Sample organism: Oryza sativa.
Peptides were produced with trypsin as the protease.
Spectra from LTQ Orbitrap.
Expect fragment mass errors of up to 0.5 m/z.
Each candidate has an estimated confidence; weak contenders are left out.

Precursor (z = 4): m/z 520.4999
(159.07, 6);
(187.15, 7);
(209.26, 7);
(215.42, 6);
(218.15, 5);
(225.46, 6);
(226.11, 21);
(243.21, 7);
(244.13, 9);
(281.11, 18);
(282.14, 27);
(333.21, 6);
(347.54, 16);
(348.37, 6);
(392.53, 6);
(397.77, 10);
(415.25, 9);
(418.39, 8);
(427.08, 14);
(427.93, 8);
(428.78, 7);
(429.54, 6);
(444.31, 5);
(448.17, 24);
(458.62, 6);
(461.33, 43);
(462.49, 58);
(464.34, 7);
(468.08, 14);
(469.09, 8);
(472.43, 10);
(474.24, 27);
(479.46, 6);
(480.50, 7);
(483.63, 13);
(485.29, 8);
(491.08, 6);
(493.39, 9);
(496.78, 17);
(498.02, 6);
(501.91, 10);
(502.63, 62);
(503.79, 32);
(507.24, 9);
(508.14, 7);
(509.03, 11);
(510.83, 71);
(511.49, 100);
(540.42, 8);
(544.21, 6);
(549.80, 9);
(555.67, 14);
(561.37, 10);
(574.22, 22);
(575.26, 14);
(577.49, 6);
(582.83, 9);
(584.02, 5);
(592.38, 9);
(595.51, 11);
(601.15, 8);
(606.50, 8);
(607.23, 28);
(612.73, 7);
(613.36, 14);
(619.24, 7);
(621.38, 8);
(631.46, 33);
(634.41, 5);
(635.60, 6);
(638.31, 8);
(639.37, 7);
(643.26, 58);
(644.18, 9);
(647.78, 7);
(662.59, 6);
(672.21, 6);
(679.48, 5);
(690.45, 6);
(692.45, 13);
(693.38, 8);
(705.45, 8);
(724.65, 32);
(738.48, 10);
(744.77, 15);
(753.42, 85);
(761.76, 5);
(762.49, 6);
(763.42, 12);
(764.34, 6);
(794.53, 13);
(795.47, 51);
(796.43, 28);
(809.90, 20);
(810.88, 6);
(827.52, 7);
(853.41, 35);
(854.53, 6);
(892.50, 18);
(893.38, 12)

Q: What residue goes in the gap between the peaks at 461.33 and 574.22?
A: Subtraction gives 112.89, which matches the residue mass of leucine or isoleucine (L/I) (113.08).

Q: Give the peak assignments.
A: 218.15 = y2, 243.21 = b2, 282.14 = b3-H2O, 333.21 = y3, 415.25 = b4, 461.33 = y4, 502.63 = b13+++, 574.22 = y5, 613.36 = y6-H2O or y16+++, 631.46 = y6, 643.26 = b11++, 724.65 = b12++, 753.42 = b13++, 794.53 = y7, 809.90 = b14++

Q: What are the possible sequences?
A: LEGDNKYHAEQYGLQDAK [99%]

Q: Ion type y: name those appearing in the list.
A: y2, y3, y4, y5, y6 and y7.

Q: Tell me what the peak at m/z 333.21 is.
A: The ion at m/z 333.21 is y3, corresponding to the last 3 residues (DAK), charge 1+.

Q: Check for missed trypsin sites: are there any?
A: Yes; the enzyme missed 1, after K6.

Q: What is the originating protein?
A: ubiquitinyl hydrolase 1 (LOC_Os12g30540, Q2QQM3), residues 367 to 384 (shared; other genes: 4).